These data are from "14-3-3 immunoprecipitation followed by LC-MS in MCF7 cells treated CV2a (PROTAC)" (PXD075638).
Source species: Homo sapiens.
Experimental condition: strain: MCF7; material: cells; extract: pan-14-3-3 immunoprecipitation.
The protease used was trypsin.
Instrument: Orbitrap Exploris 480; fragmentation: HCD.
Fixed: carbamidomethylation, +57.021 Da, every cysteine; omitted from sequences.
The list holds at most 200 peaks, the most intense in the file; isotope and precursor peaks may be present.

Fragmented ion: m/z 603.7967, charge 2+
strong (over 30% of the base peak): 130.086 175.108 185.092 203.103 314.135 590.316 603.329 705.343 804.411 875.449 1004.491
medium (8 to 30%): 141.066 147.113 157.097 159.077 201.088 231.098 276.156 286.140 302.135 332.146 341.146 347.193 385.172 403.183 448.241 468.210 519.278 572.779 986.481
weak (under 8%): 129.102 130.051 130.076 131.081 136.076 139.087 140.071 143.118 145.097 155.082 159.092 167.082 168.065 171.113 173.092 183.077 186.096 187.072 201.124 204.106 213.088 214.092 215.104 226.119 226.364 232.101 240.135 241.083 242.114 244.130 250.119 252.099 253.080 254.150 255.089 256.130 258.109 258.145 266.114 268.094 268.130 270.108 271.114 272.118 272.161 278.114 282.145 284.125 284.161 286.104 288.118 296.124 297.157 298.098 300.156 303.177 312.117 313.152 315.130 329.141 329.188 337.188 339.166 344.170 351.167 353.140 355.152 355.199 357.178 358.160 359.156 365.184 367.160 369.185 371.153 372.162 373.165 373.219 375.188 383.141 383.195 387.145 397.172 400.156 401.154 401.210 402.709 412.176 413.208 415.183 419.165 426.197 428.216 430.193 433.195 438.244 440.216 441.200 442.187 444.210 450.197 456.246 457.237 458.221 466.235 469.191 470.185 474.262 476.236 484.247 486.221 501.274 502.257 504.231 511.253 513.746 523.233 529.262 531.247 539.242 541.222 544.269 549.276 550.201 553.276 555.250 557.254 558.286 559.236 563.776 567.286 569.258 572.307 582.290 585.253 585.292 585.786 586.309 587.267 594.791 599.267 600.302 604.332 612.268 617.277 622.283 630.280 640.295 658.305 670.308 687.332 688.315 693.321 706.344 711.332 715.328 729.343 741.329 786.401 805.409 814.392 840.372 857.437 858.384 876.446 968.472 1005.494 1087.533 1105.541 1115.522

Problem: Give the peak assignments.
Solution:
y1	147.113
y2	276.156
y3	347.193
y4	448.241
y5	519.278
y6	590.316
y7	705.343
y8	804.411
y8²⁺	402.709
y9	875.449
y10	1004.491
y11	1105.541
y11²⁺	553.276
b2	203.103
b3	332.146
b4	403.183
b6	617.277
b7	688.315
y1-H2O	129.102
y1-NH3	130.086
y2-H2O	258.145
y6-H2O	572.307
y7-H2O	687.332
y7-H2O²⁺	344.170
y8-H2O	786.401
y9-H2O	857.437
y10-H2O	986.481
y11-H2O	1087.533
y11-H2O²⁺	544.269
b2-H2O	185.092
b3-H2O	314.135
b4-H2O	385.172
b6-H2O	599.267
b7-H2O	670.308
a2	175.108
a4	375.188
parent-H2O²⁺	594.791
internal-AV-CO	143.118
internal-AT-CO	145.097
internal-AT-H2O	155.082
internal-DA-CO	159.077
internal-AV	171.113
internal-AT	173.092
internal-EA-H2O	183.077
internal-DA	187.072
internal-EA	201.088
internal-TE-H2O	213.088
internal-VD	215.104
internal-AAT-H2O	226.119
internal-TE	231.098
internal-AAT	244.130
internal-DAA	258.109
internal-EAV-H2O	282.145
internal-TEA-H2O	284.125
internal-AVD	286.140
internal-EAV	300.156
internal-TEA	302.135
internal-AVDA	357.178
internal-DAAT	359.156
internal-EAVD	415.183
b2-H2O M+1	186.096
b2 M+1	204.106
internal-TE-H2O M+1	214.092
internal-TE M+1	232.101
y7 M+1	706.344
y8 M+1	805.409
y9 M+1	876.446
y10 M+1	1005.494

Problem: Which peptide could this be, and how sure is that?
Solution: TTEAVDAATAEK (0.99)

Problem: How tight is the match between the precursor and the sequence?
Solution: Compared with the calculated m/z (603.7961), the error amounts to +1.1 ppm.